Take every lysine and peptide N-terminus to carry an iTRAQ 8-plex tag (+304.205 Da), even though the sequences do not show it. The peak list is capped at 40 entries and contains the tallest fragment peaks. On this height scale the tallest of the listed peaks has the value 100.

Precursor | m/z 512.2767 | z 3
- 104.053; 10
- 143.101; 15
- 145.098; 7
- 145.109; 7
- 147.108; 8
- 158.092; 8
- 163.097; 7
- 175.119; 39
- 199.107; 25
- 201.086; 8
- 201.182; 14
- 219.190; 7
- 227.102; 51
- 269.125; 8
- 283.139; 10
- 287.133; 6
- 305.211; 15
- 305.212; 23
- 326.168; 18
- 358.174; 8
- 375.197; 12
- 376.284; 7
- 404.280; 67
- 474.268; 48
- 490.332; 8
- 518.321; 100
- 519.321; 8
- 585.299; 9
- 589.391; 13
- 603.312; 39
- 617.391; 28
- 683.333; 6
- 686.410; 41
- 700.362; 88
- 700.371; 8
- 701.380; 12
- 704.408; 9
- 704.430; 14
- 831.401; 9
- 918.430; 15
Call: VNVSMPEVAER (confidence 0.99)
Formula: C58[13C]7H111N18[15N]O21S; Monoisotopic mass: 1533.8128 Da; Bond coverage: 9 of 10; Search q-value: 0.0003; Protein: Phosphoenolpyruvate synthase (TEU_06000, A0A097QTV2); Residues: 492-502; Taxon: Thermococcus eurythermalis; Observed mass: 1533.808 Da; Order taken from the database: A9-E10
What each peak is:
- 104.053; 10 = Imm-M
- 143.101; 15 = unknown
- 145.098; 7 = unknown
- 145.109; 7 = unknown
- 147.108; 8 = unknown
- 158.092; 8 = y1-17
- 163.097; 7 = unknown
- 175.119; 39 = y1
- 199.107; 25 = PE-28 internal
- 201.086; 8 = AE internal
- 201.182; 14 = unknown
- 219.190; 7 = unknown
- 227.102; 51 = PE internal
- 269.125; 8 = unknown
- 283.139; 10 = unknown
- 287.133; 6 = y2-17
- 305.211; 15 = unknown
- 305.212; 23 = whole tag
- 326.168; 18 = PEV internal
- 358.174; 8 = y3-17
- 375.197; 12 = y3
- 376.284; 7 = a1
- 404.280; 67 = b1
- 474.268; 48 = y4
- 490.332; 8 = a2
- 518.321; 100 = b2
- 519.321; 8 = b2 M+1
- 585.299; 9 = y5-18
- 589.391; 13 = a3
- 603.312; 39 = y5
- 617.391; 28 = b3
- 683.333; 6 = y6-17
- 686.410; 41 = b4-18
- 700.362; 88 = y6
- 700.371; 8 = unknown
- 701.380; 12 = unknown
- 704.408; 9 = unknown
- 704.430; 14 = b4
- 831.401; 9 = y7
- 918.430; 15 = y8

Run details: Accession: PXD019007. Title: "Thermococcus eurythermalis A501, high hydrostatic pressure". organism=Thermococcus eurythermalis. Quantitative proteomics of the hyperthermophilic, piezophilic archaeon Thermococcus eurythermalis A501 under extreme stresses, here high hydrostatic pressure. Cells grown at 40 MPa (at 85°C and 95°C) were compared with the optimal condition (85°C, pH 7, 2.3% NaCl, 10 MPa), using quadruplicate cultures and 8-plex iTRAQ labelling. The sample: strain: A501; material: cells; medium: Thermococcales rich medium; genome: CP008887-CP008888. Enzyme used for proteolysis: trypsin. Which instrument? TripleTOF 5600.